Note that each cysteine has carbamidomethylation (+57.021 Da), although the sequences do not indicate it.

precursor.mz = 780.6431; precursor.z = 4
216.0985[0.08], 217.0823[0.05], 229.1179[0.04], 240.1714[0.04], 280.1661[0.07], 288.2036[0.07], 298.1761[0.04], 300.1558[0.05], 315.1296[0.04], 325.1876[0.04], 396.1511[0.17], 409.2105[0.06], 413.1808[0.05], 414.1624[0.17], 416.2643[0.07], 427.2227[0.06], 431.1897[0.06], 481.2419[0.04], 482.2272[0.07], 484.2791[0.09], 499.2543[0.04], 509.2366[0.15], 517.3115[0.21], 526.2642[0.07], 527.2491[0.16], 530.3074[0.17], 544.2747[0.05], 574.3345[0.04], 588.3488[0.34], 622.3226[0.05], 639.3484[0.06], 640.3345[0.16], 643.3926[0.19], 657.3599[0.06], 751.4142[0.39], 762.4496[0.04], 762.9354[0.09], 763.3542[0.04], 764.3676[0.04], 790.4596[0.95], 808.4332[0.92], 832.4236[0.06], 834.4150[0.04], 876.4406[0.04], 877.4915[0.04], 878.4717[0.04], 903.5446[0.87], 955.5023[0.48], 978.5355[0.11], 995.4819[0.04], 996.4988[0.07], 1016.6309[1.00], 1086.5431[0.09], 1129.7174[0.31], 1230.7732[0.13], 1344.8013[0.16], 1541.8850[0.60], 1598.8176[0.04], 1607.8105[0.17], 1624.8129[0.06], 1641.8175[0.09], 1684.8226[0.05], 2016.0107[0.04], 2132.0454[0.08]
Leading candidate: GQESEVTGVK[Carbamyl]IHAEVPLSEMFGYATQLR (35%)
Interpreted peaks:
216.0985[0.08] none, 217.0823[0.05] none, 229.1179[0.04] none, 240.1714[0.04] none, 280.1661[0.07] internal-PLS-H2O, 288.2036[0.07] y(2), 298.1761[0.04] internal-PLS, 300.1558[0.05] internal-AEV, 315.1296[0.04] b(3), 325.1876[0.04] none, 396.1511[0.17] none, 409.2105[0.06] none, 413.1808[0.05] none, 414.1624[0.17] none, 416.2643[0.07] y(3), 427.2227[0.06] internal-PLSE, 431.1897[0.06] none, 481.2419[0.04] none, 482.2272[0.07] none, 484.2791[0.09] none, 499.2543[0.04] none, 509.2366[0.15] none, 517.3115[0.21] y(4), 526.2642[0.07] none, 527.2491[0.16] none, 530.3074[0.17] none, 544.2747[0.05] none, 574.3345[0.04] none, 588.3488[0.34] y(5), 622.3226[0.05] none, 639.3484[0.06] none, 640.3345[0.16] none, 643.3926[0.19] none, 657.3599[0.06] none, 751.4142[0.39] y(6), 762.4496[0.04] none, 762.9354[0.09] none, 763.3542[0.04] none, 764.3676[0.04] none, 790.4596[0.95] none, 808.4332[0.92] y(7), 832.4236[0.06] none, 834.4150[0.04] none, 876.4406[0.04] none, 877.4915[0.04] none, 878.4717[0.04] none, 903.5446[0.87] none, 955.5023[0.48] y(8), 978.5355[0.11] none, 995.4819[0.04] none, 996.4988[0.07] none, 1016.6309[1.00] none, 1086.5431[0.09] y(9), 1129.7174[0.31] none, 1230.7732[0.13] none, 1344.8013[0.16] none, 1541.8850[0.60] none, 1598.8176[0.04] none, 1607.8105[0.17] b(15), 1624.8129[0.06] none, 1641.8175[0.09] none, 1684.8226[0.05] none, 2016.0107[0.04] b(19)-H2O, 2132.0454[0.08] none

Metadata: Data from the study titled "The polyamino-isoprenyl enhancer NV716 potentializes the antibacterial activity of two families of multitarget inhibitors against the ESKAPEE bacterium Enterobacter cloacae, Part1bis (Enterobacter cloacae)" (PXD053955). Sample source (organism): Enterobacter cloacae. Experimental condition: strain: ATCC 23355; material: cell lysate; extract: streptavidin enrichment of click-labelled proteins. Proteolysis: trypsin. The data come from Q Exactive Plus. Multiply charged fragments may be listed at their singly charged m/z, since the data were charge-deconvoluted.